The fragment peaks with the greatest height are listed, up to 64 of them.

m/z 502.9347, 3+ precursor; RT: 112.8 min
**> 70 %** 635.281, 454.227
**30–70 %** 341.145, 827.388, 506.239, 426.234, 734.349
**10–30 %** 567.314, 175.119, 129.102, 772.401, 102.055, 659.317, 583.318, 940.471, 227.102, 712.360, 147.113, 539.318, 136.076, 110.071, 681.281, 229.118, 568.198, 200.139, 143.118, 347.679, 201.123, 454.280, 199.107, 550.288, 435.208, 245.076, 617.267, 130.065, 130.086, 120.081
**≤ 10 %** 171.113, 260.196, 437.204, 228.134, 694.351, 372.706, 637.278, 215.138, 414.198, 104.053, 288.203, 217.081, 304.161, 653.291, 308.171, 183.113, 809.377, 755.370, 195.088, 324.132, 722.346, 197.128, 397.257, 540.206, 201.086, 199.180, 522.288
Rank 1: PENILLDEEGHIK [good, 90%]
Mods: none | Molecular formula: C66H107N17O23 | Calculated monoisotopic mass: 1505.7726 Da | Mass error: +6.4 ppm | Intensity explained: 50% | Observed mass: 1505.782 Da
Ions assigned:
  102.055 Imm-E
  110.071 Imm-H
  129.102 y1-H2O
  130.086 y1-NH3
  147.113 y1
  199.107 a2
  227.102 b2
  260.196 y2
  308.171 internal GHI
  324.132 internal EGH
  341.145 b3
  347.679 y6-H2O^2
  397.257 y3
  414.198 y7^2
  426.234 a4
  437.204 b4-NH3
  454.227 b4
  454.280 y4
  539.318 a5
  550.288 b5-NH3
  567.314 b5
  583.318 y5
  694.351 y6-H2O
  712.360 y6
  809.377 y7-H2O
  827.388 y7
  940.471 y8

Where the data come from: The sample was prepared from Homo sapiens. Experimental condition: material: colorectal tissue, microdissected cells (FFPE); clinical group: normal mucosa. The peptides come from proteins digested with trypsin. Precursors were fragmented using HCD.